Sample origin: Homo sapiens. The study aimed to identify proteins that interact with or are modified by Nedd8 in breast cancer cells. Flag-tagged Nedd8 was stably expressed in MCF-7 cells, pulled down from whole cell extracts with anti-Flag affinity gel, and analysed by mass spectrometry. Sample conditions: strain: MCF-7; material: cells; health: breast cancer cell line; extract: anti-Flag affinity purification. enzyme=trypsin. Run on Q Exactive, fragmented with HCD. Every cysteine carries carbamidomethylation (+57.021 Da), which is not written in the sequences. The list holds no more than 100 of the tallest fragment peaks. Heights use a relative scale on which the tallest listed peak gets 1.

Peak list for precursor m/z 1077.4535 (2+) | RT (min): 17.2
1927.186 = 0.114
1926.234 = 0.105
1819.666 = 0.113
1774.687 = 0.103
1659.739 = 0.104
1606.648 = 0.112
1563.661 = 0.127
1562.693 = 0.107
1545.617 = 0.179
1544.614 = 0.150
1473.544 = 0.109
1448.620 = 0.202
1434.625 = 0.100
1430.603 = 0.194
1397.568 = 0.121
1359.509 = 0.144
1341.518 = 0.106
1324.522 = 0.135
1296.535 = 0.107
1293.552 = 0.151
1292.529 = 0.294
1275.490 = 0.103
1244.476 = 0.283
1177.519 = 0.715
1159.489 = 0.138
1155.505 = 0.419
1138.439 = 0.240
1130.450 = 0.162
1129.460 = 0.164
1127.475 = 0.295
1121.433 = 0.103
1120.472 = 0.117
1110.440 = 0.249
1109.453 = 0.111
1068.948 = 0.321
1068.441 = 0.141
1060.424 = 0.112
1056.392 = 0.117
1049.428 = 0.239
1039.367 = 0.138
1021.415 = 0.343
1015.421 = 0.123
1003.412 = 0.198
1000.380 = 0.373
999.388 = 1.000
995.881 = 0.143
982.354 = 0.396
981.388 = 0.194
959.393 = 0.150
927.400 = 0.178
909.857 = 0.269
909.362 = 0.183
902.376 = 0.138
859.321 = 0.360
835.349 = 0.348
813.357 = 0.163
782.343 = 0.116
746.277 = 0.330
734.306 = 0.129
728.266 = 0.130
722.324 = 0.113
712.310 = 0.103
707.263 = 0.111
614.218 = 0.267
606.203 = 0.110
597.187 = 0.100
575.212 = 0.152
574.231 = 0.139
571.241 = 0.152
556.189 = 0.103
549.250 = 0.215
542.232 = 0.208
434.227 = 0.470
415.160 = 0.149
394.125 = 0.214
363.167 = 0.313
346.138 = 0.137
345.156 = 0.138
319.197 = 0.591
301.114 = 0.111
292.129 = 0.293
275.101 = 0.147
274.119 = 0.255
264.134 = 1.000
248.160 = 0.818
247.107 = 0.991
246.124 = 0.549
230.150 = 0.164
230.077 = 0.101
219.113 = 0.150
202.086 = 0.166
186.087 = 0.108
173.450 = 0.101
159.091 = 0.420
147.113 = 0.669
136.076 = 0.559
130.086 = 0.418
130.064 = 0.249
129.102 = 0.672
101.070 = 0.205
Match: QYANDNGVDGVWTYDDATK plus a sodium ion in place of a proton (+21.982 Da), site not determined (prob. 0.90)
Organism: Streptococcus sp.; Measured neutral mass: 2152.892 Da
Labelled peaks: a2 at 264.134 | y2 at 248.160 | y10 at 1177.519 | y1-H2O at 129.102 | y1 at 147.113 | y3 at 319.197 | imm Y at 136.076 | y4 at 434.227 | imm W at 159.091 | y1-NH3 at 130.086 | y7 at 835.349 | y8 at 1021.415 | b7-NH3 at 746.277 | parent-NH3^2 at 1068.948 | b3 at 363.167 | y11 at 1292.529 | b2 at 292.129 | b2-H2O at 274.119 | a1 at 101.070 | y13 at 1448.620 | y8-H2O at 1003.412 | y13-H2O at 1430.603 | y14-NH3 at 1545.617 | y2-H2O at 230.150 | b5-NH3 at 575.212 | y5 at 571.241 | b9-H2O at 959.393 | int ANDN at 415.160 | b2-NH3 at 275.101 | parent-H2O^2 at 1068.441 | b5-H2O at 574.231 | b3-H2O at 345.156 | y10-H2O at 1159.489 | b3-NH3 at 346.138 | y6 at 734.306 | y9 at 1120.472 | int AND at 301.114 | int AN at 186.087 | y14 at 1562.693 | y11-NH3 at 1275.490 | y16-NH3 at 1774.687 | int ND at 230.077